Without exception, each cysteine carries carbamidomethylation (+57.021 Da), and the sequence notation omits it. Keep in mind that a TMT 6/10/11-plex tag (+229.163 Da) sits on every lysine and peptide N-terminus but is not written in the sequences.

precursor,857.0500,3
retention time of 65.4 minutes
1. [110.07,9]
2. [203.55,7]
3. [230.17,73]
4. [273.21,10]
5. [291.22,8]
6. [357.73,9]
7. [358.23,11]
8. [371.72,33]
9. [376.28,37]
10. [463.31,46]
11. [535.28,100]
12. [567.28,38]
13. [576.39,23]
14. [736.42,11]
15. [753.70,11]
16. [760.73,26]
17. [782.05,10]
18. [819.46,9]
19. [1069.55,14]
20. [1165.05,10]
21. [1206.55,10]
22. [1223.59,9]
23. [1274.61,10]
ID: QRLDM[+15.9949]EDPS[+79.9663]CEM[+15.9949]CLSK (90%)
Theoretical neutral mass: 2568.1135 Da
Precursor mass error: +5.7 ppm
Cleavages seen: 7 of 15
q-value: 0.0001
From protein: Activin receptor type-1B (Acvr1b, Q61271)
Organism: Mus musculus
Order taken from the database: R2-D4, M5-D7, P8-M12
Peak labels:
- intact tag, 230.17
- b1+, 358.23
- b4++, 371.72
- y1+, 376.28
- y2+, 463.31
- b7++, 567.28
- y3+, 576.39
- y4+, 736.42
- y5-CH4SO+, 819.46
- b7-CH4SO+, 1069.55

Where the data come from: The analysed material came from Mus musculus. Recorded for this sample: method: TMT labelled, phosphopeptide enrichment, LC-MS/MS. Protease used: trypsin. Precursor fragmentation: HCD.